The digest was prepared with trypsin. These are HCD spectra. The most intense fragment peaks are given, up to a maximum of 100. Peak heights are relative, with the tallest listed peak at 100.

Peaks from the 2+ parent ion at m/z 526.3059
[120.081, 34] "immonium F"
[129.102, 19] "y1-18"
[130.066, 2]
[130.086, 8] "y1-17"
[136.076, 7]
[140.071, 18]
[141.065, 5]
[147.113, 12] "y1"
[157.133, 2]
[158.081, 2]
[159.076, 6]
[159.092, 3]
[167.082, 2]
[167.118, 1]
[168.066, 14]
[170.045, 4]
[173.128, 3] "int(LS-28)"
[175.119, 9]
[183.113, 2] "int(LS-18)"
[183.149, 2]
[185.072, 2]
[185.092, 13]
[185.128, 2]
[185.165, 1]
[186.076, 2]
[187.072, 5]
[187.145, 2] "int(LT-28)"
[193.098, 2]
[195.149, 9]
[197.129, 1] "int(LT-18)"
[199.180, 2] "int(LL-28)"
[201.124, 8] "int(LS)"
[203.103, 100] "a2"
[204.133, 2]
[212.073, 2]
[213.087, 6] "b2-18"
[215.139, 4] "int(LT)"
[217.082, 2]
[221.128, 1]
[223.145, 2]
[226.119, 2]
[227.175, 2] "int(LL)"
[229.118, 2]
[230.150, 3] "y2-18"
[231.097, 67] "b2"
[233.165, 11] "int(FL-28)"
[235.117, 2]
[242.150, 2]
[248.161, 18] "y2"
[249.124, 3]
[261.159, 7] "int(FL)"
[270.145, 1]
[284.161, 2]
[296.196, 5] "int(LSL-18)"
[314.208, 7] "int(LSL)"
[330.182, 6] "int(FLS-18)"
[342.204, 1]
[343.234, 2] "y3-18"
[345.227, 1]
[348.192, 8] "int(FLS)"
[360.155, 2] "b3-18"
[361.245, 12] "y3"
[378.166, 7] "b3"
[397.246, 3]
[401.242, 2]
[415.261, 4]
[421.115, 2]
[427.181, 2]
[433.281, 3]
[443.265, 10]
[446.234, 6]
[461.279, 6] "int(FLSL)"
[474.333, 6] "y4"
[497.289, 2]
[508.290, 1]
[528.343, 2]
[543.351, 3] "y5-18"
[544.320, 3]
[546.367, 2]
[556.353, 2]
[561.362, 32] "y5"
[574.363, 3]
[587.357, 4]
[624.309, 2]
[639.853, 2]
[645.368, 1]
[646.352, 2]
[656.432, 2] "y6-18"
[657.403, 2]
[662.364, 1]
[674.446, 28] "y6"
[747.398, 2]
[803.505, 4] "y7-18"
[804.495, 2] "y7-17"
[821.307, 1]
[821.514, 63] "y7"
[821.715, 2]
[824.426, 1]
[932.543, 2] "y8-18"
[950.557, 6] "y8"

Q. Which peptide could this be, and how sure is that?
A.
1. TEFLSLLTK | high

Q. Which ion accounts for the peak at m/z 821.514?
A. m/z: 821.514 | Ion: y7 | Description: the last 7 residues (FLSLLTK), charge 1+

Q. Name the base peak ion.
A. The ion at m/z 203.103 is a2, corresponding to the first 2 residues (TE), charge 1+, minus CO.

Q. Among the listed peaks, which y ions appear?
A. y1, y2, y3, y4, y5, y6, y7 and y8.